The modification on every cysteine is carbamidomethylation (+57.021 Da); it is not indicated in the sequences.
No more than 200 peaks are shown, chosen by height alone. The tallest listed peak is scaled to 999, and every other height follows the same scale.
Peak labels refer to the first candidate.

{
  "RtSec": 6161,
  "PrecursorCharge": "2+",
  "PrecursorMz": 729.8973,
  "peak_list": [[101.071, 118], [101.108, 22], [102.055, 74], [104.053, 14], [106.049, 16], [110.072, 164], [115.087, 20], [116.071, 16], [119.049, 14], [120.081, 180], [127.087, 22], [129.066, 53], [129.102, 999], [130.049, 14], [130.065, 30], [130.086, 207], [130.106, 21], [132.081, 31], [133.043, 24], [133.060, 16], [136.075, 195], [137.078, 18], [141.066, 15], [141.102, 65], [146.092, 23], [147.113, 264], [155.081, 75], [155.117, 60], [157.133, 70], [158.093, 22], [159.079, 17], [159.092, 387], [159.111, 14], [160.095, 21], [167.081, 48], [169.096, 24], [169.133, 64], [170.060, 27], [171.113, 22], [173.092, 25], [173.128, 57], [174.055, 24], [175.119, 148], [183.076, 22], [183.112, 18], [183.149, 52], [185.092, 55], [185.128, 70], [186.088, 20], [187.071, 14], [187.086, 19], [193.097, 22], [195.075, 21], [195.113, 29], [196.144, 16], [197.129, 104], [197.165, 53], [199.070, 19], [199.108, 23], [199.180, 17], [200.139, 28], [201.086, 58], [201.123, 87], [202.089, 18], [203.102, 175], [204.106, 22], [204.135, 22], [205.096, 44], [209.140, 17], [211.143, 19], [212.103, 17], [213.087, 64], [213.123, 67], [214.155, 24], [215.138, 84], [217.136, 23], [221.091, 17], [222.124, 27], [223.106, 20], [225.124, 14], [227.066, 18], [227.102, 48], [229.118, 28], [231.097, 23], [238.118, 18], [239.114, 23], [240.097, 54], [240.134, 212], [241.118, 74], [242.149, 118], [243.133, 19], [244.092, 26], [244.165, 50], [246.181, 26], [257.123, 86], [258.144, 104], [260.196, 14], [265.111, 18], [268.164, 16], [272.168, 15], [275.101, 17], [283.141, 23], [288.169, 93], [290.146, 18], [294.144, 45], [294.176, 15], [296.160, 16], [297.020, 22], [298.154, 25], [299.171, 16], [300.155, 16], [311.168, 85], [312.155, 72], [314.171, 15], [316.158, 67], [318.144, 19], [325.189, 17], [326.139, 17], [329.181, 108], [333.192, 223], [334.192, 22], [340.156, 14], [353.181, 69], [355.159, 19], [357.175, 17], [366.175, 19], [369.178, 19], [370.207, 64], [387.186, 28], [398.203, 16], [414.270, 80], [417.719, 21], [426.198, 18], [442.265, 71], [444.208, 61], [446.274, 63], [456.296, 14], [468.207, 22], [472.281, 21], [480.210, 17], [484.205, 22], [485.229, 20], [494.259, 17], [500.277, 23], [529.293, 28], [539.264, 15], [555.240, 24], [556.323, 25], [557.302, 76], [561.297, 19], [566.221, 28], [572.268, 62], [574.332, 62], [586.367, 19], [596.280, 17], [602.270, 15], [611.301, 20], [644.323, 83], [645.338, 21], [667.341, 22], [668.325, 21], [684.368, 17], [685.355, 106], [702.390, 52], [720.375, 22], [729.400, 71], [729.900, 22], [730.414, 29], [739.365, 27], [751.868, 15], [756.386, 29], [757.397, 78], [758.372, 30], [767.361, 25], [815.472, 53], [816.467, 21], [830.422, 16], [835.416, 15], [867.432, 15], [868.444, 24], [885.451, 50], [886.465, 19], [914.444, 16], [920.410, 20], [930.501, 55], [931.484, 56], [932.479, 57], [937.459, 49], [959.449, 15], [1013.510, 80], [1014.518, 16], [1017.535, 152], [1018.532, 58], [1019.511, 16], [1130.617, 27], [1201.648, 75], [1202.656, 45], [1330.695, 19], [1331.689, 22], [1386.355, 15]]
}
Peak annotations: 129.102 is y1-H2O | 159.092 is W immonium | 147.113 is y1 | 333.192 is y2 | 240.134 is b2-H2O | 130.086 is y1-NH3 | 1017.535 is y8 | 101.071 is Q immonium | 329.181 is b3 | 685.355 is y5-NH3 | 258.144 is b2 | 311.168 is b3-H2O | 644.323 is b6 | 1013.510 is b9 | 414.270 is a4 | 757.397 is b7 | 557.302 is y4-NH3 | 1201.648 is y10 | 241.118 is b2-NH3 | 102.055 is E immonium | 312.155 is b3-NH3 | 442.265 is b4 | 316.158 is y2-NH3 | 370.207 is b7-H2O^2+ | 446.274 is y3 | 574.332 is y4 | 444.208 is int SDLQ | 1018.532 is y8 isotope | 930.501 is y7 | 815.472 is y6 | 702.390 is y5 | 885.451 is b8 | 1202.656 is y10 isotope | 387.186 is int AISD | 529.293 is b5 | 1130.617 is y9 | 556.323 is y4-H2O | 868.444 is b8-NH3 | 101.108 is a1 | 729.900 is prec^2+ | 1331.689 is y11 isotope | 334.192 is y2 isotope | 160.095 is W immonium isotope | 485.229 is int DLQQ | 1330.695 is y11 | 357.175 is int DLQ | 296.160 is int EAI-H2O | 1014.518 is b9 isotope | 314.171 is int EAI
Candidate peptides:
- KEAISDLQQLWK (prob. 0.90)
Formula: C66H107N17O20 | Calculated mass: 1457.7878 Da | Matched intensity: 47% | Bonds covered: 11 of 11 | Protein: Signal recognition particle subunit SRP72 (SRP72, O76094) | Residues: 464-475 | Precursor neutral mass: 1457.780 Da

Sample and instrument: The sample was obtained from Homo sapiens. Sample conditions: material: fibroblast cells; treatment: interleukin 1-beta; extract: nuclear protein fraction; method: data-dependent LC-MS/MS, Q Exactive, label-free. Proteins were subjected to digestion with trypsin. Precursors were fragmented using HCD.